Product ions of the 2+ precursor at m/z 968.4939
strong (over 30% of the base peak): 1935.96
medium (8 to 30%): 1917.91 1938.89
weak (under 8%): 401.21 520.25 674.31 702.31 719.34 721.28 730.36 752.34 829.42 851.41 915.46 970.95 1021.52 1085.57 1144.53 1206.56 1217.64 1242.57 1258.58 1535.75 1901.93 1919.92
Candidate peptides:
1) VTEAFGNPVGIVQSTSSDK - 0.90
Mods: none; Monoisotopic mass: 1934.9585 Da; Backbone bonds with an ion: 4 of 18; Observed mass: 1934.973 Da; Cleavage: one end was not made by the enzyme
Interpreted peaks: 752.34 y7; 851.41 y8; 1021.52 y10; 1217.64 y12; 719.34 b7; 915.46 b9; 1085.57 b11; 702.31 b7-17; 1935.96 precursor

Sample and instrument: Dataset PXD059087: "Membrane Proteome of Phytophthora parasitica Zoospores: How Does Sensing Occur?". Sample: Phytophthora nicotianae. The proteins underwent trypsin digestion. Run on timsTOF Pro.